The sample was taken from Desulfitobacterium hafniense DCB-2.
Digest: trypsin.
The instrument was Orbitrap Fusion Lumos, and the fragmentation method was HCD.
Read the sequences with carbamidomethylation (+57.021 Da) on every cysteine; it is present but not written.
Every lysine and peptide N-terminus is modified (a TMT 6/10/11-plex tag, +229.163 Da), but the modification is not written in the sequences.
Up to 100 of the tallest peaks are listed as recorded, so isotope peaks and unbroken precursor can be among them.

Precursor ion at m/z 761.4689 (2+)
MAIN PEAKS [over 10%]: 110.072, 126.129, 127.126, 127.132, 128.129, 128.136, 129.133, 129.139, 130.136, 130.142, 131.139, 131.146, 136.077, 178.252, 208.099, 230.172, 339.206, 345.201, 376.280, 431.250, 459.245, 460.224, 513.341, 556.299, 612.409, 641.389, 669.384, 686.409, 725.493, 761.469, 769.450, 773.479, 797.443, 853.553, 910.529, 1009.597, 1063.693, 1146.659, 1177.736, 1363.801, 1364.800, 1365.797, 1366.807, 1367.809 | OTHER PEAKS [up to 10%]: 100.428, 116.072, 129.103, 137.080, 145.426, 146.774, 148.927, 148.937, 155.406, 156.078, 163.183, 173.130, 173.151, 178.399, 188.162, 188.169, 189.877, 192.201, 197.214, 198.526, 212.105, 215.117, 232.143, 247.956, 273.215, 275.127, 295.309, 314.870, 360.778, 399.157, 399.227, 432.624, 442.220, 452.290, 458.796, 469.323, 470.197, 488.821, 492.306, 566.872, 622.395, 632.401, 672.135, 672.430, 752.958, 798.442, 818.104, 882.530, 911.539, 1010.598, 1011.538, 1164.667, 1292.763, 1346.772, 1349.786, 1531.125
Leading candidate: DNPLQIVHK (0.99)
Formula: C63[13C]8H118N16[15N]2O18 | Error: +10.0 ppm | Intensity explained: 77% | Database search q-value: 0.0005 | From protein: Beta-lactamase domain protein (Dhaf_1187, B8G130) | Location: 231-239 | Species: Desulfitobacterium hafniense | Precursor neutral mass: 1520.923 Da | Order not fixed by the main ion series: none
Assignments:
110.07,imm(H)
126.13,tag reporter
127.13,tag reporter
127.13,tag reporter
128.13,tag reporter
128.14,tag reporter
129.13,tag reporter
129.14,tag reporter
130.14,tag reporter
130.14,tag reporter
131.14,tag reporter
131.15,tag reporter
212.11,int(NP)
230.17,cleaved tag
339.21,int(PLQ)
345.20,b1
376.28,y1
431.25,a2
442.22,b2-NH3
452.29,int(PLQI)
459.25,b2
513.34,y2
556.30,b3
612.41,y3
641.39,a4
669.38,b4
725.49,y4
752.96,precursor-NH3^2
761.47,precursor^2
769.45,a5
797.44,b5
798.44,b5 isotope
853.55,y5
882.53,a6
910.53,b6
911.54,b6 isotope
1009.60,b7
1010.60,b7 isotope
1063.69,y7
1146.66,b8
1177.74,y8